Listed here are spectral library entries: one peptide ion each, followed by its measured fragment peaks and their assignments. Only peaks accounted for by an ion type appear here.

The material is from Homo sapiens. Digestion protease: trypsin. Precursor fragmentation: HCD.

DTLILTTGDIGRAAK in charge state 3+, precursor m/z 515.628
551.817(100)(y11(2+)) 147.113(69)(y1)
495.272(65)(y10(2+)) 312.156(63)(b3-H2O)
189.088(47)(a2) 199.180(47)(internal LI-CO)
888.493(46)(y9) 227.175(43)(internal LI)
129.103(42)(y1-H2O) 787.450(40)(y8)
444.749(37)(y9(2+)) 608.353(34)(y12(2+))
989.529(33)(y10) 217.082(32)(b2)
330.165(32)(b3) 215.139(31)(internal TL)
130.086(29)(y1-NH3) 615.390(28)(y6)
187.144(26)(internal TL-CO) 664.908(20)(y13(2+))
199.072(12)(b2-H2O) 502.306(11)(y5)
201.124(11)(y2-NH3) 197.129(9)(internal TL-H2O)
599.353(8)(y12-H2O(2+)) 542.808(8)(y11-H2O(2+))
394.227(8)(y8(2+))
Est. probability: 99%

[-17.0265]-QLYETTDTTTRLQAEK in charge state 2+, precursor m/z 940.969
136.076(100)(immonium Y) 147.113(63)(y1)
347.193(60)(y3) 932.461(57)(p-NH3(2+))
682.854(54)(y12(2+)) 293.114(49)(internal YE)
524.295(46)(y9(2+)) 388.188(43)(b3)
129.103(42)(y1-H2O) 1162.610(41)(y10)
931.965(41)(p-H2O(2+)) 1047.585(39)(y9)
1263.662(37)(y11) 1364.707(36)(y12)
130.087(34)(y1-NH3) 618.277(33)(b5)
1534.762(30)(b13) 258.144(29)(y2-H2O)
747.373(26)(y13(2+)) 517.231(24)(b4)
946.536(23)(y8) 1406.672(23)(b12)
276.156(23)(y2) 701.318(20)(b6-H2O)
1605.761(20)(b14) 632.334(20)(y11(2+))
828.909(19)(y14(2+)) 360.194(18)(a3)
475.251(18)(y4) 638.305(17)(b11-H2O(2+))
845.483(10)(y7) 588.338(9)(y5)
600.275(8)(b5-H2O) 744.437(7)(y6)
1246.626(7)(y11-NH3) 859.401(6)(b15-NH3(2+))
738.375(6)(y13-H2O(2+)) 673.843(6)(y12-H2O(2+))
447.171(6)(internal ETTD)
Est. probability: 99%

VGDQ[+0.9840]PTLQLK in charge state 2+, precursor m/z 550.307
699.443(100)(y6) 1000.537(52)(y9)
272.126(40)(b3) 943.510(19)(y8)
157.098(17)(b2) 350.225(15)(y6(2+))
245.078(13)(internal DQ[+0.9840]) 440.253(13)(internal PTLQ)
302.100(12)(internal GDQ[+0.9840]) 828.487(11)(y7)
810.477(11)(y7-H2O) 401.169(10)(b4)
501.341(9)(y4) 373.174(9)(a4)
388.258(9)(y3) 129.103(8)(a2)
260.198(8)(y2) 602.393(8)(y5)
217.083(7)(internal DQ[+0.9840]-CO) 553.339(6)(internal PTLQL)
173.057(6)(internal GD) 982.532(6)(y9-H2O)
371.228(6)(y3-NH3) 147.114(5)(y1)
681.428(5)(y6-H2O) 370.248(4)(y3-H2O)
242.151(4)(internal LQ) 199.109(3)(internal PT)
312.195(2)(internal PTL) 130.087(2)(y1-NH3)
383.158(2)(b4-H2O) 294.182(2)(internal PTL-H2O)
343.199(2)(internal TLQ) 983.517(1)(y9-NH3)
145.062(1)(internal GD-CO) 181.098(1)(internal PT-H2O)
Est. probability: 99%